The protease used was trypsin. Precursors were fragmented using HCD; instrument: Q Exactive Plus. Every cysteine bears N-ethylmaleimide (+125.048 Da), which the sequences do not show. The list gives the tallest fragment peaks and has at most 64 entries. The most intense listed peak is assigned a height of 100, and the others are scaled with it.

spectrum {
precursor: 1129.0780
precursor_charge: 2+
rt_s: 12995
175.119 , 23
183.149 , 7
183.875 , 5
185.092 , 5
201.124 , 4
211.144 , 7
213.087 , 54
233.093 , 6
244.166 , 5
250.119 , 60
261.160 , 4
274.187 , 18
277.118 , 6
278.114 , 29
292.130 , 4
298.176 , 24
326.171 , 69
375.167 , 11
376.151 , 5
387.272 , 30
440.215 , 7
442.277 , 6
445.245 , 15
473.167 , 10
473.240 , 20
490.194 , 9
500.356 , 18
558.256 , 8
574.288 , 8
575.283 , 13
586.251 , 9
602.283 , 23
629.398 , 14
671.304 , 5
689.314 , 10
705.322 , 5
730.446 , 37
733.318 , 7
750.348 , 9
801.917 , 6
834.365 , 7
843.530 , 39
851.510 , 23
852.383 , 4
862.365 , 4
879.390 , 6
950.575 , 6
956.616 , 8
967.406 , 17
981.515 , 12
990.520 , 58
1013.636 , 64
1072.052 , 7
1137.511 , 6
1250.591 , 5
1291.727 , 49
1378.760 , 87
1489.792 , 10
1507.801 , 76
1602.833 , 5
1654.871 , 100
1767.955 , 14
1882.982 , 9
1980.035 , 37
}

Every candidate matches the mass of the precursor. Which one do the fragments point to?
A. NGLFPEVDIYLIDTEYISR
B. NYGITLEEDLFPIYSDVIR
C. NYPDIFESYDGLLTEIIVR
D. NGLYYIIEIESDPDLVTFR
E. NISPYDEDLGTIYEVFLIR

C, namely NYPDIFESYDGLLTEIIVR.

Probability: 0.99
Matched peaks:
| m/z | ion |
|---|---|
| 175.119 | y1 |
| 274.187 | y2 |
| 387.272 | y3 |
| 500.356 | y4 |
| 629.398 | y5 |
| 730.446 | y6 |
| 843.530 | y7 |
| 956.616 | y8 |
| 1013.636 | y9 |
| 1291.727 | y11 |
| 1378.760 | y12 |
| 1507.801 | y13 |
| 1654.871 | y14 |
| 1767.955 | y15 |
| 1882.982 | y16 |
| 1980.035 | y17 |
| 990.520 | y17++ |
| 1072.052 | y18++ |
| 278.114 | b2 |
| 375.167 | b3 |
| 490.194 | b4 |
| 750.348 | b6 |
| 879.390 | b7 |
| 1489.792 | y13-H2O |
| 981.515 | y17-H2O++ |
| 473.167 | b4-NH3 |
| 586.251 | b5-NH3 |
| 733.318 | b6-NH3 |
| 862.365 | b7-NH3 |
| 250.119 | a2 |
| 185.092 | internal PD-CO |
| 213.087 | internal PD |
| 261.160 | internal IF |
| 277.118 | internal FE |
| 326.171 | internal PDI |
| 376.151 | internal YPD |
| 473.240 | internal PDIF |
| 602.283 | internal PDIFE |
| 689.314 | internal PDIFES |